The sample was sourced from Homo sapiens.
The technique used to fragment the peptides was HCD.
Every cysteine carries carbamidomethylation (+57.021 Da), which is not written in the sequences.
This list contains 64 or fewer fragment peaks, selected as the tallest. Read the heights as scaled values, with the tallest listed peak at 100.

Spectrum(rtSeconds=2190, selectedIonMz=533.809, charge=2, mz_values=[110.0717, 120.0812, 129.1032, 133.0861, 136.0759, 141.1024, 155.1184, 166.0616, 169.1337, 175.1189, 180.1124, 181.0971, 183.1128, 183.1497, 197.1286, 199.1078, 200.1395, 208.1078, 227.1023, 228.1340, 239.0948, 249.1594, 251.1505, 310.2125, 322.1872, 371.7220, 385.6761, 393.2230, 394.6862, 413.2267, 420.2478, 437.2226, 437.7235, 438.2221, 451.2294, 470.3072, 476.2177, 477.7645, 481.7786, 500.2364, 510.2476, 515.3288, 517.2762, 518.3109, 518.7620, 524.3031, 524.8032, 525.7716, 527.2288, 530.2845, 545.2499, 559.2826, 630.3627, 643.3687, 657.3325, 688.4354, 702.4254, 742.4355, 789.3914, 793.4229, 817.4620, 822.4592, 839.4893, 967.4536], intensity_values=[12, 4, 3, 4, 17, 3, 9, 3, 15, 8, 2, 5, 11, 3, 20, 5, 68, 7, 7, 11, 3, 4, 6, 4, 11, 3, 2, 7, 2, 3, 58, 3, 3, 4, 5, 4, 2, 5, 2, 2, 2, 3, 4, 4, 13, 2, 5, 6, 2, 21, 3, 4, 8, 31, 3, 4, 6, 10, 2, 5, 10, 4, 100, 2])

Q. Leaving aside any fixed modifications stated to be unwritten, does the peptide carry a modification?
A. No modifications to list.

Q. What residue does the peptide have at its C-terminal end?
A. Arginine [R].

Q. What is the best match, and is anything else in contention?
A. {"NIPVIHAFR": "good"}

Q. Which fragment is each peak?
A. [(839.4893, "y7"), (200.1395, "a2"), (420.2478, "y7^2+"), (643.3687, "y5"), (530.2845, "y4"), (197.1286, "int. PV"), (169.1337, "int. PV-CO"), (110.0717, "imm H"), (322.1872, "y2"), (228.1340, "b2"), (742.4355, "y6"), (175.1189, "y1"), (393.2230, "y3"), (251.1505, "int. IH"), (524.8032, "parent-H2O^2+"), (120.0812, "imm F"), (310.2125, "int. IPV"), (518.3109, "int. PVIHA"), (822.4592, "y7-NH3"), (371.7220, "y6^2+")]

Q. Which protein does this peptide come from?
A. Oxidative stress-induced growth inhibitor 1 (OSGIN1, Q9UJX0), residues 308 to 316.

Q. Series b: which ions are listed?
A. b2.

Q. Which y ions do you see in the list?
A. y1, y2, y3, y4, y5, y6 and y7.